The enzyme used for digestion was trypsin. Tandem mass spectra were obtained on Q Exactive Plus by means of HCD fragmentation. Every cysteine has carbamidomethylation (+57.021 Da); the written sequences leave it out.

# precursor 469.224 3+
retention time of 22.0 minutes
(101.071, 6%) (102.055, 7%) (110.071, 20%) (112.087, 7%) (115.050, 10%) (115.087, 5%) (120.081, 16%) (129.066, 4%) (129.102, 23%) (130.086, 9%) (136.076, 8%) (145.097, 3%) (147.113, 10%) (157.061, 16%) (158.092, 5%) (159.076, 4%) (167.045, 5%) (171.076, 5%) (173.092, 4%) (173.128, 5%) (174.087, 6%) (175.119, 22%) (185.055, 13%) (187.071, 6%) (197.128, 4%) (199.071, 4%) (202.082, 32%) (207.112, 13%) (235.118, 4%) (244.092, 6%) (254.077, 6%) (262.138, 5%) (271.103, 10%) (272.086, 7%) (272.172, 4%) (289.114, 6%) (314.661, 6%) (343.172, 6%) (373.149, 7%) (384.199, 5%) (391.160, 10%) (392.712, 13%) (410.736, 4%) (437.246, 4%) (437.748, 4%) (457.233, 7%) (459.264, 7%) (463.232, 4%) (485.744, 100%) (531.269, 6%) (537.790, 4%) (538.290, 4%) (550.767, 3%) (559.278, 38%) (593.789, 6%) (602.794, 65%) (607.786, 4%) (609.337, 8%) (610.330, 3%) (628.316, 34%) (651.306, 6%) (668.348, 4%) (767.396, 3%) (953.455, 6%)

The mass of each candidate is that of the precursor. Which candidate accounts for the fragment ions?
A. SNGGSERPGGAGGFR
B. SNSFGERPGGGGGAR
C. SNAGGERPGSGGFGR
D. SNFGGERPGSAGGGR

SNSFGERPGGGGGAR, listed as B. For the b and y ions, the match counts are 3 for A, 10 for B, 3 for C and 3 for D.

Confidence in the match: 99%
Assignments: 101.071 is int GA-CO; 102.055 is immonium E; 112.087 is immonium R-NH3; 115.050 is int GG; 120.081 is immonium F; 129.066 is int GA; 158.092 is y1-NH3; 159.076 is int GE-CO; 174.087 is a2; 175.119 is y1; 185.055 is b2-NH3; 187.071 is int GE; 202.082 is b2; 271.103 is b3-H2O; 272.086 is b3-NH3; 289.114 is b3; 314.661 is y8(2+); 343.172 is y4-NH3; 384.199 is y9-NH3(2+); 392.712 is y9(2+); 457.233 is y10(2+); 485.744 is y11(2+); 550.767 is y12-NH3(2+); 559.278 is y12(2+); 593.789 is y13-H2O(2+); 602.794 is y13(2+); 628.316 is y8; 651.306 is y14-NH3(2+); 767.396 is y9-NH3; 953.455 is y11-NH3